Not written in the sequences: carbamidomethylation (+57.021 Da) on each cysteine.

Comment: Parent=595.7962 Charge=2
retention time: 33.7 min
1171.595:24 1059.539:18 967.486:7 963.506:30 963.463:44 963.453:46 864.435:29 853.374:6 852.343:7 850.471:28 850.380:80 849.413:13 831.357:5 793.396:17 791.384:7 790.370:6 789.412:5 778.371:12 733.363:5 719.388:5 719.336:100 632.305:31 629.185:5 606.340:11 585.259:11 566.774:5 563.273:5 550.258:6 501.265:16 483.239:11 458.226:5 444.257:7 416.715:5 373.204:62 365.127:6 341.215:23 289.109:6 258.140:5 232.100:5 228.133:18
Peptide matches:
#1 GGILMSMGAPEK - firm
Mods: none; Calculated mass: 1189.5835 Da; Share of listed intensity explained: 51%; Bonds covered: 6 of 11; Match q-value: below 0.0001; From protein: Cytochrome P450 CypX (CCNA_00995, A0A0H3C733); Protein positions: 89-100; Protein's organism: Caulobacter vibrioides; Precursor neutral mass: 1189.578 Da
What each peak is: y7 at 719.336; y8 at 850.380; y3 at 373.204; y9 at 963.463; y6 at 632.305; b4 at 341.215; b3 at 228.133; y5 at 501.265
Likely co-fragmented peptide: AGVVAAHPPMGAL (2+, m/z 595.82): y8 at 793.396; y9 at 864.435; y10 at 963.506; b12 at 1059.539

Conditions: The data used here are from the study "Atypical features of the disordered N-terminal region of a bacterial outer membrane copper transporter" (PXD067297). The sample material stems from Caulobacter vibrioides NA1000. Conditions of this sample: strain: NA1000; medium: PYE. Enzyme used for proteolysis: trypsin. The peptides were measured on timsTOF Pro.